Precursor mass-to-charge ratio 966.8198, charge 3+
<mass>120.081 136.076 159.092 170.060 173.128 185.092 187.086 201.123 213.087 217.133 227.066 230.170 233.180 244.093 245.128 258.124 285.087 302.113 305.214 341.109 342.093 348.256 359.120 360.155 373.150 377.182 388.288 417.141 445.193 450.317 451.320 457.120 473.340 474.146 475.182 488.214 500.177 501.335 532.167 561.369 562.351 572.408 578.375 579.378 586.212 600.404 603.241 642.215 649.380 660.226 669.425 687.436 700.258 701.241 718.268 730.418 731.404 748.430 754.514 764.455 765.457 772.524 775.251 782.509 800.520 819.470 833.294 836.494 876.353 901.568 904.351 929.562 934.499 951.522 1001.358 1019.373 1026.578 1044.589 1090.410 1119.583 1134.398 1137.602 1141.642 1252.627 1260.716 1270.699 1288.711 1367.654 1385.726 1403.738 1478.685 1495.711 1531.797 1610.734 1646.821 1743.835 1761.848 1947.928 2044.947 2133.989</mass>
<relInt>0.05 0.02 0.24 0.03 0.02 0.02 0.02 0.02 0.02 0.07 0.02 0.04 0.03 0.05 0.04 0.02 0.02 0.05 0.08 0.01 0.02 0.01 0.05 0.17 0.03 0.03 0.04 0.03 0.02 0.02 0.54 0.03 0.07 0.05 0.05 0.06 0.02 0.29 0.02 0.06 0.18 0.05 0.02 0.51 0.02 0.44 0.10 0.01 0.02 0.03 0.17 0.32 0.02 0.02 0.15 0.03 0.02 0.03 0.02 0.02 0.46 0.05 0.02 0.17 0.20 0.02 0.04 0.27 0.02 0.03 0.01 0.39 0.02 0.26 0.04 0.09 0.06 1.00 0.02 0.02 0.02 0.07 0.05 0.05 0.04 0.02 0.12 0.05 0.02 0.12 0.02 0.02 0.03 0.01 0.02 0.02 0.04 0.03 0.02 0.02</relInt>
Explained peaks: y1+ +K(tmtpro) = 451.320, y2+ +Q = 579.378, y3+ +W = 765.457, y4+ +A = 836.494, y5+ +D = 951.522, y6+ +W = 1137.602, y7+ +D = 1252.627, y8+ +D = 1367.654, y9+ +Q = 1495.711, y10+ +D = 1610.734, b2+ +(tmtpro)-PV = 501.335, b3+ +V = 600.404, b4+ +S = 687.436, b5+ +I = 800.520, b6+ +E = 929.562, b7+ +D = 1044.589, b8+ +P = 1141.642, b9+ +F = 1288.711, b10+ +D = 1403.738, b11+ +Q = 1531.797, b12+ +D = 1646.821, b13+ +D = 1761.848, b14+ +W = 1947.928, b16+ +DA = 2133.989, y2-H2O+ = 561.369, y2-NH3+ = 562.351, y3-NH3+ = 748.430, y4-NH3+ = 819.470, y5-NH3+ = 934.499, y6-H2O+ = 1119.583, y9-NH3+ = 1478.685, b4-H2O+ = 669.425, b5-H2O+ = 782.509, b7-H2O+ = 1026.578, b9-H2O+ = 1270.699, b10-H2O+ = 1385.726, b13-H2O+ = 1743.835, b15-H2O+ = 2044.947, a2+ = 473.340, a3+ = 572.408, a5+ = 772.524, a6+ = 901.568, a9+ = 1260.716, int. SI-CO = 173.128, int. DP-CO = 185.092, int. SI = 201.123, int. DP = 213.087, int. PF-CO = 217.133, int. DQ = 244.093, int. PF = 245.128, int. AW = 258.124, int. DW = 302.113, int. DQD = 359.120, int. DPF = 360.155, int. WDA = 373.150, int. DDW = 417.141, int. SIED = 445.193, int. DQDD = 474.146, int. DPFD = 475.182, int. PFDQ = 488.214, int. DDWD = 532.167, int. PFDQD = 603.241, int. PFDQDD = 718.268, immonium F = 120.081, immonium W = 159.092, tag ion = 305.214
Interpretation: (tmtpro)-PVVSIEDPFDQDDWDAWQK(tmtpro) (confidence 0.99)
PTMs: a TMTpro tag on the N-terminus and a TMTpro tag on K19; Elemental formula: C120[13C]14H194N26[15N]4O41; Calculated monoisotopic mass: 2897.4369 Da; Explained intensity: 90%; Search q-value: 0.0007; Observed mass: 2897.438 Da

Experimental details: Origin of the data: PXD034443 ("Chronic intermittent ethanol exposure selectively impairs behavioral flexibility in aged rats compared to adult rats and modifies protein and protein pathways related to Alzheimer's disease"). In terms of species, the sample is from Rattus norvegicus. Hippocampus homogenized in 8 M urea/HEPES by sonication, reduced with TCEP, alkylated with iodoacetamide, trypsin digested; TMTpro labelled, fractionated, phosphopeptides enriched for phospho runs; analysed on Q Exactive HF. The sample: material: hippocampus; time: young adult (8 weeks old at start); tmt mix: ethanol gavage and water gavage rats; fraction: 20. The protease used was trypsin. Analysis was carried out on Q Exactive HF.